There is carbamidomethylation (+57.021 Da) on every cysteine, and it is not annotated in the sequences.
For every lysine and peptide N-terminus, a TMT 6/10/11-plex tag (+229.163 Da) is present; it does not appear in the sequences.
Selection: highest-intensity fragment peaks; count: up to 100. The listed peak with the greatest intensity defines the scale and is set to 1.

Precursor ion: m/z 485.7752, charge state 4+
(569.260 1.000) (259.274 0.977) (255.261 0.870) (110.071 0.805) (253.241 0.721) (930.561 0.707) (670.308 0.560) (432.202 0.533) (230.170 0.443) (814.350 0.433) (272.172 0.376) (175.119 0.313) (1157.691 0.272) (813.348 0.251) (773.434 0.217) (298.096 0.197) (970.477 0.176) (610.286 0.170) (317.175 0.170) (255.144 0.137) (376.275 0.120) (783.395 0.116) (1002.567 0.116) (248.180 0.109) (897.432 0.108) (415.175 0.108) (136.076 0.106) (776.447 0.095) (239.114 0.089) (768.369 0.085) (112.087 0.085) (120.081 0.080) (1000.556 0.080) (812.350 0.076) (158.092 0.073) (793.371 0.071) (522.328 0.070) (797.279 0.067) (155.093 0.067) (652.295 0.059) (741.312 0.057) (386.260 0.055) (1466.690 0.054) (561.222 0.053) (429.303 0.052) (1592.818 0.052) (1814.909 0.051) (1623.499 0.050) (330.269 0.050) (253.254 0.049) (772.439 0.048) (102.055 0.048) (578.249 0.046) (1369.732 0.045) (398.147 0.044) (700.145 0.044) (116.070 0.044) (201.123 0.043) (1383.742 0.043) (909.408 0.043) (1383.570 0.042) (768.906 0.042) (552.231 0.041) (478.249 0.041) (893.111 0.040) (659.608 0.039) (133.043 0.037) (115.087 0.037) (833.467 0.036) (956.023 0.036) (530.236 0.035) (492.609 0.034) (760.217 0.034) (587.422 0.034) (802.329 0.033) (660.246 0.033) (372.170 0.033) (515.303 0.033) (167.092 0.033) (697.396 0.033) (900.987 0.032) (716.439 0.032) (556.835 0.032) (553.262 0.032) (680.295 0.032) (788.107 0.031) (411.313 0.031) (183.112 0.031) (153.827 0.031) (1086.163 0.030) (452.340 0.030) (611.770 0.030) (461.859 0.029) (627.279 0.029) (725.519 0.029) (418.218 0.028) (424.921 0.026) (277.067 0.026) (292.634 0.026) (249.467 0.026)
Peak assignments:
immonium E	102.06
immonium H	110.07
immonium R-NH3	112.09
immonium C(cam)	133.04
y_1-NH3	158.09
y_1	175.12
intact tag	230.17
y_2-NH3	255.14
y_2	272.17
y_3-NH3	415.18
y_3	432.20
b_5++	522.33
y_4-NH3	552.23
y_4	569.26
b_1	587.42
y_5-H2O	652.30
y_5	670.31
y_6	783.40
y_7	897.43
b_4	930.56
b_6	1157.69
Rank 1: KVEDINLTHCPR
Probability correct: 99%
Modified residues: only the fixed ones
Molecular formula: C78[13C]8H144N22[15N]2O24S
Monoisotopic mass: 1939.0715 Da
Error: +0.1 ppm
Matched intensity: 44%

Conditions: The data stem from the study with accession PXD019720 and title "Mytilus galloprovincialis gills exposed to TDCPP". The sample was taken from Mytilus galloprovincialis. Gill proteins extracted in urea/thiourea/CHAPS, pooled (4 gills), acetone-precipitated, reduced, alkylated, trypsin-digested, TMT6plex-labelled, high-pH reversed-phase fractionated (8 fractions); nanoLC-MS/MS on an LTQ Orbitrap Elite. Conditions of this sample: run type: fraction series; material: gills; mixed conditions: control, solvent control (acetone) and TDCPP 10 µg/L at 7 and 28 days; extract: high pH reversed-phase peptide fraction; fraction: fraction 5. Proteolysis: trypsin. Recorded on LTQ Orbitrap Elite.